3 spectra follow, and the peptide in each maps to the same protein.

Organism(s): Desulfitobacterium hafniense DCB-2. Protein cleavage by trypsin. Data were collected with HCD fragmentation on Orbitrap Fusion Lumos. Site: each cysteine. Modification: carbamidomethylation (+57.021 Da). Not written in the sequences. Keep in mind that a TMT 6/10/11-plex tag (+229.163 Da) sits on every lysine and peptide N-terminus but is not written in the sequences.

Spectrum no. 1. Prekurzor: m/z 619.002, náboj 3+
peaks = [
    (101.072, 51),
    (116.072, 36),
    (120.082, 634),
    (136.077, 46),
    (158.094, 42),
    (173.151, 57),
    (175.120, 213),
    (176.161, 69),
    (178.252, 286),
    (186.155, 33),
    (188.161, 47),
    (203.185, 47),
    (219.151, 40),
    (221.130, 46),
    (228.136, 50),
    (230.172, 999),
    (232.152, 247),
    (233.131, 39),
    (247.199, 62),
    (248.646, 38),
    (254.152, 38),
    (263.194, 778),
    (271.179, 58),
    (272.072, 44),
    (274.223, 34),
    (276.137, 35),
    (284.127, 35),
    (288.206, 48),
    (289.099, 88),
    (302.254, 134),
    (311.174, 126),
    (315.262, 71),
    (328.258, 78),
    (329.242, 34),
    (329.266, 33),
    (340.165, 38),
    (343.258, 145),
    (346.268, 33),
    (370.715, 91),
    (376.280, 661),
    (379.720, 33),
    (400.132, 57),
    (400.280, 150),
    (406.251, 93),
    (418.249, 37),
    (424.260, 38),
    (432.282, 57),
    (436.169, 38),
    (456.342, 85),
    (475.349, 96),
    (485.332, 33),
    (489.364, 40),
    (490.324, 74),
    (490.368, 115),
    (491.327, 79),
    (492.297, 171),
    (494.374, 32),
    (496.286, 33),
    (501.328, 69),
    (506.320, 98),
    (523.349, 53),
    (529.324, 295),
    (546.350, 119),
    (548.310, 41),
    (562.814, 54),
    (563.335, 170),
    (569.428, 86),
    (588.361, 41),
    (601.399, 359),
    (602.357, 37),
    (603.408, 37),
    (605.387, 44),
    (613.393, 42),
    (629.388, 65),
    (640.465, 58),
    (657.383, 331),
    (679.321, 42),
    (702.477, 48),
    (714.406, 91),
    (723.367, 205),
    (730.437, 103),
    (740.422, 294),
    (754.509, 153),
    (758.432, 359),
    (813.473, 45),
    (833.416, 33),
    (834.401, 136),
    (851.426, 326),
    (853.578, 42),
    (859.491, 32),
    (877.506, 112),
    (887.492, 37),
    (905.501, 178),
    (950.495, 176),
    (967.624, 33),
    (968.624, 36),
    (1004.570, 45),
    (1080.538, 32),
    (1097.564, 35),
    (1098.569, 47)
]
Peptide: LGEQTFVQCAGFIR
Estimated probability: 0.99
Lower-ranked matches: none found
Marked peaks:
Imm-Q	101.072
Imm-F	120.082
y1-NH3	158.094
y1	175.120
cleaved tag	230.172
y2-NH3	271.179
internal-AGF	276.137
y2	288.206
internal-CAG	289.099
a1	315.262
b1	343.258
b2	400.280
y3-NH3	418.249
internal-CAGF	436.169
y4	492.297
a3	501.328
b3	529.324
y5	563.335
a4	629.388
b4	657.383
y6	723.367
a5	730.437
b5-H2O	740.422
b5	758.432
y7-NH3	834.401
y7	851.426
a6	877.506
b6-H2O	887.492
b6	905.501
y8	950.495
b7	1004.570
y9-NH3	1080.538
y9	1097.564
y9+i	1098.569

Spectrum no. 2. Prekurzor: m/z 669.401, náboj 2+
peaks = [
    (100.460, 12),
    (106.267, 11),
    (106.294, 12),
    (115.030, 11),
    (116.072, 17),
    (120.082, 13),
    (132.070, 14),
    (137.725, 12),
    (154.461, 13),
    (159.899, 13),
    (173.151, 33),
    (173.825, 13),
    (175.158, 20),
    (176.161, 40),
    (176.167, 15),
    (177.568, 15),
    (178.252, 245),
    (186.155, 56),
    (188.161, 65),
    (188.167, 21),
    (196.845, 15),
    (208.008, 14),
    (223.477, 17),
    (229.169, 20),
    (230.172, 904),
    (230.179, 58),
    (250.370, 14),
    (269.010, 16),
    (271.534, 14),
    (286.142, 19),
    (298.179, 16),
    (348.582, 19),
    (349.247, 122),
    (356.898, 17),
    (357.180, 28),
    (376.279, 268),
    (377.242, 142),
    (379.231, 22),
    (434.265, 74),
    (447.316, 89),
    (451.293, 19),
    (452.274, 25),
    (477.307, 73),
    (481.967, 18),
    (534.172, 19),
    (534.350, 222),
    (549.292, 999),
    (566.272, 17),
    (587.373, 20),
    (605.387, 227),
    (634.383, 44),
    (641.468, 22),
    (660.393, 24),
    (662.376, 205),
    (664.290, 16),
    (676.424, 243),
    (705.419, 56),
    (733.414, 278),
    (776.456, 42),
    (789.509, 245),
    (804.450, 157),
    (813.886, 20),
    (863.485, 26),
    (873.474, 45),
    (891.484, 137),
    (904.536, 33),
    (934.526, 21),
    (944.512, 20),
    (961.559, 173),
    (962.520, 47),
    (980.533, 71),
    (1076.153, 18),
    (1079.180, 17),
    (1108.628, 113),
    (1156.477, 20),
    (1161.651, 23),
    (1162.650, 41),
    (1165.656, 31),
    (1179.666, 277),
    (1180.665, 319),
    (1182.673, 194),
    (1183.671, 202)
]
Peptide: FGDIAASAK
Estimated probability: 0.99
Lower-ranked matches: none found
Marked peaks:
Imm-F	120.082
cleaved tag	230.172
internal-GDI	286.142
a1	349.247
internal-GDIA	357.180
y1	376.279
b1	377.242
b2	434.265
y2	447.316
y3	534.350
b3	549.292
y4-H2O	587.373
y4	605.387
a4	634.383
precursor-H2O^2	660.393
b4	662.376
y5	676.424
a5	705.419
b5	733.414
a6	776.456
y6	789.509
b6	804.450
a7	863.485
b7-H2O	873.474
b7	891.484
y7	904.536
a8	934.526
b8-H2O	944.512
y8	961.559
b8	962.520

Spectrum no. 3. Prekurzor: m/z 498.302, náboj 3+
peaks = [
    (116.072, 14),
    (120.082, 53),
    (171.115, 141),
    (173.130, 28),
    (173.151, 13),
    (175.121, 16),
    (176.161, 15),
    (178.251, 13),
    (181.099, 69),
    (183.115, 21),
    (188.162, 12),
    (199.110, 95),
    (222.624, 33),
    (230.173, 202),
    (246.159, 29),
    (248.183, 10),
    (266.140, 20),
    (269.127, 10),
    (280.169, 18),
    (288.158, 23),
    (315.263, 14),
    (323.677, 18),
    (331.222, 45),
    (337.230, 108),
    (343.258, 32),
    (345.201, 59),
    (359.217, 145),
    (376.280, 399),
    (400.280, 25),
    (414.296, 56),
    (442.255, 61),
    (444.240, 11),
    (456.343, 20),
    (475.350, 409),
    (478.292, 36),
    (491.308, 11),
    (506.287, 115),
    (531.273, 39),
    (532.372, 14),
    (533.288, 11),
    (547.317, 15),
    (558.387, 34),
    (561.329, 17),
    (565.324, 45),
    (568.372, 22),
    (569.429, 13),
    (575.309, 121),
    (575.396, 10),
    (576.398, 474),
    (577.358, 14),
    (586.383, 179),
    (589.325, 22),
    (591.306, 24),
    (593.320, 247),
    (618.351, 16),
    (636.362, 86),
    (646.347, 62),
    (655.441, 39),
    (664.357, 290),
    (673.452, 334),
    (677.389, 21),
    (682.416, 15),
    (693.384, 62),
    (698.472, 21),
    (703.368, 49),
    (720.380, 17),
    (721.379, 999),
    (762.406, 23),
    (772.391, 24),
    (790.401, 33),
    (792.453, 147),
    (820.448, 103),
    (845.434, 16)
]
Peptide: EFSAGVPTVK
Estimated probability: 0.99
Lower-ranked matches: none found
Marked peaks:
Imm-F	120.082
internal-PT-CO	171.115
internal-PT-H2O	181.099
internal-PT	199.110
cleaved tag	230.173
a1	331.222
y4^2	337.230
b1	359.217
y1	376.280
y2	475.350
a2	478.292
b2	506.287
y3-H2O	558.387
a3	565.324
b3-H2O	575.309
y3	576.398
b3	593.320
a4	636.362
b4-H2O	646.347
y4-H2O	655.441
b4	664.357
y4	673.452
a5	693.384
b5-H2O	703.368
b5	721.379
a6	792.453
b6	820.448

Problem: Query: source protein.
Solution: RNA binding S1 domain protein (Dhaf_1388, B8G2C6).

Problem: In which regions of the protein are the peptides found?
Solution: FGDIAASAK (185-193), LGEQTFVQCAGFIR (528-541), EFSAGVPTVK (598-607).

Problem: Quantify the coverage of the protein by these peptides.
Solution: 33 out of 721 residues (5%).